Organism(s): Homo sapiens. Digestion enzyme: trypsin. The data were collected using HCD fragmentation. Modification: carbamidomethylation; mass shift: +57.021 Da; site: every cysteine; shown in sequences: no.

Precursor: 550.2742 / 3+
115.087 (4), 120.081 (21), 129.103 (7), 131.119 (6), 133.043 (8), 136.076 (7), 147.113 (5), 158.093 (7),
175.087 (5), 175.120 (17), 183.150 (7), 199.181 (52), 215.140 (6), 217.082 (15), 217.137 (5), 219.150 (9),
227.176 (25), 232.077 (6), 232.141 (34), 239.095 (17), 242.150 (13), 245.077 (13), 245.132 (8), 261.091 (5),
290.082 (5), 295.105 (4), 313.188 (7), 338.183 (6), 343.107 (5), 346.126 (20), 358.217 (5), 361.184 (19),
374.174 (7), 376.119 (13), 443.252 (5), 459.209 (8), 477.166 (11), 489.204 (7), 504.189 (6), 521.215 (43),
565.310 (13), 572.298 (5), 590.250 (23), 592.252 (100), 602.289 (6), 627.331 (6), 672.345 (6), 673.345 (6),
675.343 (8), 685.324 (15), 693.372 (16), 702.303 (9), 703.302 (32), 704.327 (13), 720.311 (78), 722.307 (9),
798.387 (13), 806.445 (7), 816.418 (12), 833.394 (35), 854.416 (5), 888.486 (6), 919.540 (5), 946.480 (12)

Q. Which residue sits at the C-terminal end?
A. R, arginine.

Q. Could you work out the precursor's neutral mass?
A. The expression (m/z − 1.00728) × 3 evaluates to 1647.801 Da.

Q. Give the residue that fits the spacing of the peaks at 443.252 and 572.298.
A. The gap comes to 129.046. The residue that fits is glutamate (E), residue mass 129.043.

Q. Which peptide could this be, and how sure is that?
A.
* ILTDEMLLQACEGR, confident, 99%

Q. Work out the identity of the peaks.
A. 133.043 immonium C(cam) | 158.093 y1-NH3 | 175.120 y1 | 199.181 a2 | 215.140 internal LT | 217.082 internal TD | 217.137 internal ML-CO | 227.176 b2 | 232.077 internal AC | 232.141 y2 | 242.150 internal LQ | 245.077 internal DE | 245.132 internal ML | 261.091 internal EM | 290.082 internal CE | 313.188 internal LQA | 346.126 internal TDE | 358.217 internal MLL | 361.184 y3 | 374.174 internal EML | 376.119 internal DEM | 443.252 b4 | 459.209 internal LTDE | 477.166 internal TDEM | 489.204 internal DEML | 504.189 y4-NH3 | 521.215 y4 | 572.298 b5 | 592.252 y5 | 685.324 b6-H2O | 702.303 y6-H2O | 720.311 y6 | 816.418 b7 | 833.394 y7 | 946.480 y8

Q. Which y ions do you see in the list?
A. y1, y2, y3, y4, y5, y6, y7 and y8.

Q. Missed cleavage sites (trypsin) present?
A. None.

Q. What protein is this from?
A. G patch domain-containing protein 4 (GPATCH4, Q5T3I0), residues 142 to 155.

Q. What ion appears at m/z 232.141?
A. That peak, m/z 232.141, is y2: the last 2 residues (GR), charge 1+.